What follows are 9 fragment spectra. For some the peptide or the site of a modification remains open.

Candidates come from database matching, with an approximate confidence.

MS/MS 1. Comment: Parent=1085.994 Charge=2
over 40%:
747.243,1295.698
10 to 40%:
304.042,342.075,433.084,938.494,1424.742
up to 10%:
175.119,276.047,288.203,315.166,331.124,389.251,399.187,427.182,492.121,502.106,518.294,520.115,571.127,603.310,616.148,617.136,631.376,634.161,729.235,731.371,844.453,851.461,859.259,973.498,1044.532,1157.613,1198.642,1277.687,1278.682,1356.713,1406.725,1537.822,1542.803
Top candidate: C[+39.9949]C[+57.0215]ESNLEPLFSGYIETLR (very likely, 90%)
Assignments:
m/z 1295.698: y11
m/z 747.243: b6
m/z 433.084: b3
m/z 304.042: b2
m/z 1424.742: y12
m/z 938.494: y8
m/z 520.115: b4
m/z 851.461: y7
m/z 175.119: y1
m/z 616.148: b5-18
m/z 634.161: b5
m/z 502.106: b4-18
m/z 276.047: a2
m/z 389.251: y3
m/z 518.294: y4
m/z 631.376: y5
m/z 1537.822: y13
m/z 859.259: b7-17
m/z 729.235: b6-18
m/z 1406.725: y12-18
m/z 1278.682: y11-17
m/z 617.136: b5-17
m/z 315.166: int SNL
m/z 1277.687: y11-18
m/z 288.203: y2
m/z 1198.642: y10
m/z 492.121: a4
m/z 331.124: int ESN

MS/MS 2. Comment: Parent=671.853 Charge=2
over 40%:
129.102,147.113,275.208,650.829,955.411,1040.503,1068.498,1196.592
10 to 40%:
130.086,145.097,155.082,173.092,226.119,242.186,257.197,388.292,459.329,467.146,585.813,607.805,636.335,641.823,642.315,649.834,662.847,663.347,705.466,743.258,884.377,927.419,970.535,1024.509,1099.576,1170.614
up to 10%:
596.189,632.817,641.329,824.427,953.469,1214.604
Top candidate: ATAENEFVALKK with a sodium ion in place of a proton (+21.982 Da); the site is not settled (very likely, 90%)
Assignments:
m/z 129.102: y1-18
m/z 1068.498: b10
m/z 1196.592: b11
m/z 1040.503: a10
m/z 275.208: y2
m/z 147.113: y1
m/z 955.411: b9
m/z 663.347: precursor-18^2+ isotope
m/z 662.847: precursor-18^2+
m/z 1170.614: y10
m/z 459.329: y4
m/z 130.086: y1-17
m/z 173.092: b2
m/z 636.335: y11^2+
m/z 145.097: a2
m/z 884.377: b8
m/z 585.813: y10^2+
m/z 226.119: b3-18
m/z 388.292: y3
m/z 970.535: y8
m/z 1099.576: y9
m/z 705.466: y6
m/z 242.186: int LK
m/z 927.419: a9
m/z 155.082: b2-18
m/z 257.197: y2-18

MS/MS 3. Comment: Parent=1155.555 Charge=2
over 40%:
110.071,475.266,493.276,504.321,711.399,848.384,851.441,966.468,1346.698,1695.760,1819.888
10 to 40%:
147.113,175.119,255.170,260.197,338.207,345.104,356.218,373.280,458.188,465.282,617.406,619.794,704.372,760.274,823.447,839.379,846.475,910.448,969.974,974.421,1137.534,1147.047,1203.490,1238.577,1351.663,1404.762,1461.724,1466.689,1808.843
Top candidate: C[+39.9949]C[+57.0215]QTNIEPIFEGYISALRR (long shot, 35%); other (likely, 65%)
Assignments:
m/z 711.399: y12^2+
m/z 1147.047: precursor-17^2+
m/z 760.274: b6
m/z 1404.762: y12-17
m/z 823.447: y14-18^2+
m/z 175.119: y1

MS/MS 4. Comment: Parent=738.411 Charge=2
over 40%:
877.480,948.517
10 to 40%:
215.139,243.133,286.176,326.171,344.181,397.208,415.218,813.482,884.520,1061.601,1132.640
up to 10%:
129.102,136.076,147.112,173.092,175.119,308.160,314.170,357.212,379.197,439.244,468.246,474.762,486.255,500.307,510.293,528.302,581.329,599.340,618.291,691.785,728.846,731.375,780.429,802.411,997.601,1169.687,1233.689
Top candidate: EITALAPSTM[+15.9949]K[+57.0215]IK (likely, 70%); other (long shot, 30%)
Assignments:
m/z 877.480: y7
m/z 948.517: y8
m/z 813.482: y7-64
m/z 397.208: b4-18
m/z 415.218: b4
m/z 215.139: a2
m/z 1061.601: y9
m/z 884.520: y8-64
m/z 326.171: b3-18
m/z 286.176: int ITA
m/z 1132.640: y10
m/z 243.133: b2
m/z 344.181: b3
m/z 439.244: y7^2+
m/z 1233.689: y11
m/z 528.302: b5
m/z 731.375: int PSTM[+15.9949]K[+57.0215]I
m/z 173.092: int TA
m/z 510.293: b5-18
m/z 997.601: y9-64
m/z 147.112: y1
m/z 599.340: b6
m/z 129.102: y1-18
m/z 1169.687: y11-64
m/z 474.762: y8^2+
m/z 581.329: b6-18
m/z 357.212: int TALA
m/z 500.307: a5
m/z 618.291: int PSTM[+15.9949]K[+57.0215]
m/z 780.429: y6

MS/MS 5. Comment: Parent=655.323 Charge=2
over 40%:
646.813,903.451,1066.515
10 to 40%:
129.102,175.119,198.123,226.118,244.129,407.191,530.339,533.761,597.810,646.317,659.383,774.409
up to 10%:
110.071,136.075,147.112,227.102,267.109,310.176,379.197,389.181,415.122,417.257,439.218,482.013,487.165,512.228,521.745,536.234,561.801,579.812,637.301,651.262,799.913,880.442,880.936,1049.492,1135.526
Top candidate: S[+27.9949]KYEDEINKR (likely, 80%); [+27.9949]-SKYEDEINKR (long shot, 10%)
Assignments (top candidate):
m/z 1066.515: y8
m/z 903.451: y7
m/z 646.813: precursor-17^2+
m/z 646.317: precursor-18^2+
m/z 597.810: y9^2+
m/z 244.129: b2
m/z 774.409: y6
m/z 226.118: b2-18
m/z 659.383: y5
m/z 533.761: y8^2+
m/z 175.119: y1
m/z 530.339: y4
m/z 407.191: b3
m/z 417.257: y3
m/z 389.181: b3-18
m/z 536.234: b4
m/z 136.075: Y immonium
m/z 227.102: b2-17
m/z 1135.526: b9
m/z 651.262: b5
m/z 1049.492: y8-17
m/z 379.197: a3

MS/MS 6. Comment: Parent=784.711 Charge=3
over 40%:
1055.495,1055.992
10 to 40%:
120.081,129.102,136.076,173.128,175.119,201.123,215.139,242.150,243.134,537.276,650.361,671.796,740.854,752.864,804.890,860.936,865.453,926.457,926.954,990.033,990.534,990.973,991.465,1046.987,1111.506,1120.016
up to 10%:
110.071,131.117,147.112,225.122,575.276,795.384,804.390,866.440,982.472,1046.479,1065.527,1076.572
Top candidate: LQ[+0.9840]EEMLQREEAENTLQSFR (likely, 80%); other (long shot, 20%)
Assignments:
m/z 1055.992: y17^2+ isotope
m/z 1055.495: y17^2+
m/z 215.139: a2
m/z 926.954: y15^2+ isotope
m/z 1120.016: y18^2+
m/z 243.134: b2
m/z 860.936: y14^2+
m/z 1046.987: y17-17^2+
m/z 242.150: int LQ
m/z 926.457: y15^2+
m/z 1111.506: y18-17^2+
m/z 175.119: y1
m/z 865.453: y7
m/z 804.890: y13^2+ isotope
m/z 120.081: F immonium
m/z 537.276: y4
m/z 650.361: y5
m/z 990.973: y16^2+
m/z 1046.479: y17-18^2+
m/z 804.390: y13^2+
m/z 795.384: y13-18^2+
m/z 982.472: y16-17^2+
m/z 225.122: b2-18
m/z 1065.527: y9

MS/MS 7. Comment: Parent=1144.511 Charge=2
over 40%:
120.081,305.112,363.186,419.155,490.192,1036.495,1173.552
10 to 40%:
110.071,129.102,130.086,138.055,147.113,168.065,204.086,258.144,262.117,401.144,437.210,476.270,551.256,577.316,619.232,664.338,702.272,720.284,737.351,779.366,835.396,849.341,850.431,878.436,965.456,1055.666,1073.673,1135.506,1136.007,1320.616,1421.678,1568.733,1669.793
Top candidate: [+27.9949]-EFNAETFTFHADIC[+57.0215]TLSEK (very likely, 90%)
Molecular formula: C101H146N24O35S
Assignments:
m/z 419.155: b3
m/z 490.192: b4
m/z 1173.552: y10
m/z 363.186: y3
m/z 1036.495: y9
m/z 120.081: F immonium
m/z 305.112: b2
m/z 619.232: b5
m/z 737.351: y6
m/z 1421.678: y12
m/z 147.113: y1
m/z 850.431: y7
m/z 965.456: y8
m/z 1320.616: y11
m/z 110.071: H immonium
m/z 1136.007: precursor-18^2+ isotope
m/z 129.102: y1-18
m/z 702.272: b6-18
m/z 262.117: int FN
m/z 437.210: int HADI
m/z 1669.793: y14
m/z 720.284: b6
m/z 577.316: y5
m/z 1568.733: y13
m/z 130.086: y1-17
m/z 1135.506: precursor-18^2+
m/z 849.341: b7-18
m/z 835.396: y14^2+
m/z 476.270: y4
m/z 401.144: b3-18
m/z 258.144: y2-18

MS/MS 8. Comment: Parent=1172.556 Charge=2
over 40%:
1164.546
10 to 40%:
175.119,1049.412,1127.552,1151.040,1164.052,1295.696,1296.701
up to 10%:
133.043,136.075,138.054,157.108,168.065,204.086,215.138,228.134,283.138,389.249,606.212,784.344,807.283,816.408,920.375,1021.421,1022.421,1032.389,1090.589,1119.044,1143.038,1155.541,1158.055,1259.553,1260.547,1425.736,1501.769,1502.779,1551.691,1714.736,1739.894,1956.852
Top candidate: RC[+57.0215]C[+57.0215]ESNLEPLFSGYIETLR (very likely, 90%)
Molecular formula: C100H158N28O33S2; Termini: one end was not made by the enzyme
Assignments:
m/z 1049.412: b8
m/z 175.119: y1
m/z 1164.052: precursor-17^2+
m/z 1295.696: y11
m/z 389.249: y3
m/z 606.212: b4
m/z 1032.389: b8-17
m/z 1022.421: a8 isotope
m/z 1021.421: a8
m/z 920.375: b7
m/z 157.108: y1-18
m/z 136.075: Y immonium
m/z 1260.547: b10 isotope
m/z 807.283: b6
m/z 1259.553: b10
m/z 133.043: C(cam) immonium

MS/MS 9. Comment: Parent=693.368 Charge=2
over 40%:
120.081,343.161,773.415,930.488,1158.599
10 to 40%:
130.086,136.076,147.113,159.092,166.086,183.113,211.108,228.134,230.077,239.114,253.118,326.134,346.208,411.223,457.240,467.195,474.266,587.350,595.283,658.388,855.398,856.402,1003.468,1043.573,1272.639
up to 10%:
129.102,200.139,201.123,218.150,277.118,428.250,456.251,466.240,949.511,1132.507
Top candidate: LNDLE[+14.0157]EALQQAK (toss-up, 45%); LNDLEE[+14.0157]ALQQAK (toss-up, 45%)
Assignments (top candidate):
m/z 343.161: b3
m/z 930.488: y8
m/z 1158.599: y10
m/z 228.134: b2
m/z 1043.573: y9
m/z 658.388: y6
m/z 587.350: y5
m/z 474.266: y4
m/z 346.208: y3
m/z 211.108: b2-17
m/z 230.077: int ND
m/z 326.134: b3-17
m/z 130.086: y1-17
m/z 1272.639: y11
m/z 457.240: y4-17
m/z 147.113: y1
m/z 200.139: a2
m/z 218.150: y2
m/z 201.123: y2-17
m/z 129.102: y1-18

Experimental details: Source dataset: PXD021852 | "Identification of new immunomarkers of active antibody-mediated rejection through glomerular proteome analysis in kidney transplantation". Species of origin: Homo sapiens. The sample was digested using trypsin. The mass spectrometer used for acquisition was Orbitrap Fusion Lumos.